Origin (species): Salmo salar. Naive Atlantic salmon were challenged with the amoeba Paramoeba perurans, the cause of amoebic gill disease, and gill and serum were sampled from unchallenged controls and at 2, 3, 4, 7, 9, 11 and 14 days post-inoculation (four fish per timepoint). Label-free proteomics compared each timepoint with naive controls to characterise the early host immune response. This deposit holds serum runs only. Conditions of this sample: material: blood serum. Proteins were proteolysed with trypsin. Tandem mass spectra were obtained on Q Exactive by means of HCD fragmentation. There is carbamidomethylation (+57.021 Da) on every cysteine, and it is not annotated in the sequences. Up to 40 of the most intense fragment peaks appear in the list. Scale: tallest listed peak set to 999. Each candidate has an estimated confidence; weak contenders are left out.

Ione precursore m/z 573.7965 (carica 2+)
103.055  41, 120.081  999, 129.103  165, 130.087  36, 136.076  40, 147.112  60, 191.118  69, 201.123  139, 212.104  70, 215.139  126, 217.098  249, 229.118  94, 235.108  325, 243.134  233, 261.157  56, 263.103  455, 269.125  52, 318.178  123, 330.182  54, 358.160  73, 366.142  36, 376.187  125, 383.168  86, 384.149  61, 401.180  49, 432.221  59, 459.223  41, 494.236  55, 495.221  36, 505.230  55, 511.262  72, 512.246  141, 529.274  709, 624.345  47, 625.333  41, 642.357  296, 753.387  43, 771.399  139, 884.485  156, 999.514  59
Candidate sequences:
* FDLELPNGNK (90%)
Chemical formula: C51H79N13O17
Calculated mass: 1145.5717 Da
Cleavages seen: 9 of 9
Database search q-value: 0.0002
Protein: A disintegrin and metalloproteinase with thrombospondin motifs 13 (adamts13, A0A1S3NJZ7)
Position in protein: 311-320
Residues whose order the peaks leave open: none
Assigned peaks: 120.08 -> imm. F, 129.10 -> y1-H2O, 130.09 -> y1-NH3, 147.11 -> y1, 201.12 -> DL-CO internal, 212.10 -> PN internal, 215.14 -> LE-CO internal, 229.12 -> DL internal, 235.11 -> a2, 243.13 -> LE internal, 261.16 -> y2, 263.10 -> b2, 269.13 -> PNG internal, 318.18 -> y3, 358.16 -> DLE internal, 376.19 -> b3, 383.17 -> PNGN internal, 432.22 -> y4, 505.23 -> b4, 512.25 -> y5-NH3, 529.27 -> y5, 625.33 -> y6-NH3, 642.36 -> y6, 753.39 -> y7-H2O, 771.40 -> y7, 884.49 -> y8, 999.51 -> y9